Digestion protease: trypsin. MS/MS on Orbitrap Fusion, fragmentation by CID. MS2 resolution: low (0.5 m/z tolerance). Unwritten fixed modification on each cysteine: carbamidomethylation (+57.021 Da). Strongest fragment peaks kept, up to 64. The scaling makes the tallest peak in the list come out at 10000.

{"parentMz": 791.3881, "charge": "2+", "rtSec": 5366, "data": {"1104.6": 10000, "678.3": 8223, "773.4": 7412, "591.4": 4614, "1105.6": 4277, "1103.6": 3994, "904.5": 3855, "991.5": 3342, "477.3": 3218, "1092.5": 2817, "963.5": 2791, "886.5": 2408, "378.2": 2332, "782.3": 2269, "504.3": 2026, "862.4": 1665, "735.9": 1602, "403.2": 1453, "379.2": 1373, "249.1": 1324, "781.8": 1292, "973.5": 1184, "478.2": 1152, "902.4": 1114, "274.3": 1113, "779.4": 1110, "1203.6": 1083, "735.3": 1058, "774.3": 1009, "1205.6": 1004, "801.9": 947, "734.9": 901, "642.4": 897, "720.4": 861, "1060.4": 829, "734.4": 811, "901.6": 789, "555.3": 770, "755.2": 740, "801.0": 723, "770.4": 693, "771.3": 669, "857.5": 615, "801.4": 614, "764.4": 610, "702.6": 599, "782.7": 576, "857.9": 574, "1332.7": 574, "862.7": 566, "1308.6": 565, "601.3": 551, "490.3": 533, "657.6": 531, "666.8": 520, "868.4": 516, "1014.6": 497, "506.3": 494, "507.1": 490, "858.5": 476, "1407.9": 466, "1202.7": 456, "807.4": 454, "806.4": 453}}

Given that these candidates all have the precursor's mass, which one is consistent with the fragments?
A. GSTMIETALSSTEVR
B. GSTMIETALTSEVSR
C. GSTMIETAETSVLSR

A, that is, GSTMIETALSSTEVR. b and y ions matched: 15 for A, 9 for B and 7 for C.

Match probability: 0.99
Peak assignments:
274.3,y2
403.2,y3
490.3,b5
504.3,y4
591.4,y5
601.3,b6-H2O
678.3,y6
720.4,b7
773.4,b8-H2O
774.3,b8-H2O 13C
782.3,precursor-H2O++
862.4,y8
886.5,b9-H2O
904.5,b9
963.5,y9
973.5,b10-H2O
991.5,b10
1092.5,y10
1205.6,y11
1308.6,b13
1407.9,b14